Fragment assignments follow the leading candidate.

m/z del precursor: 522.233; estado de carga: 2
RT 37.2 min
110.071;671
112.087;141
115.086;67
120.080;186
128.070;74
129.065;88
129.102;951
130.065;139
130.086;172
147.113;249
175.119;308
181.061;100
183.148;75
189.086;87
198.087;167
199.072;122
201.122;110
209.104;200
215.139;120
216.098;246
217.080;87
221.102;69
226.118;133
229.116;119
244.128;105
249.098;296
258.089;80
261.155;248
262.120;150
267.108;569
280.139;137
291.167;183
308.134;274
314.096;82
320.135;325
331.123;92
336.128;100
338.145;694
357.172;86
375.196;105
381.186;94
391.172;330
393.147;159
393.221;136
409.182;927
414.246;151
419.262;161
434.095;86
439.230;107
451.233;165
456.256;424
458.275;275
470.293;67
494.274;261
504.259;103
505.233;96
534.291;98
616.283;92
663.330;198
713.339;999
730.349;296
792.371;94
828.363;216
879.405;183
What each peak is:
175.12  y1 +R
456.26  y4 +PPS
616.28  y5 +C(+57.02)
713.34  y6 +P
357.17  y6 2+
828.36  y7 +D
216.10  b2 +SQ
331.12  b3 +D
439.23  y4-NH3
198.09  b2-H2O
199.07  b2-NH3
314.10  b3-NH3
112.09  Imm-R-NH3
Proposed sequence: SQDPC(+57.02)PPSR
Certainty: 99%
Also possible: -
PTMs: carbamidomethylation on C5
Elemental formula: C41H66N14O16S
Calculated monoisotopic mass: 1042.4502 Da
Share of listed intensity explained: 22%
Backbone bonds with an ion: 5 of 8
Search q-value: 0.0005
Order not shown by the fragments: S1-Q2, P6-S8
Probable co-eluting peptide: KVELSESEEDKGSK/3 at m/z 522.26, with y1 147.11, y3 291.17, y4 419.26, b4 470.29, y6 663.33, y7 792.37, y8 879.41

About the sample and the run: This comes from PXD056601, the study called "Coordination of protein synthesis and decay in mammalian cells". Sample source (organism): Mus musculus. The protease here was trypsin. The fragmentation method was HCD, and the measurements were made on Orbitrap Exploris 480.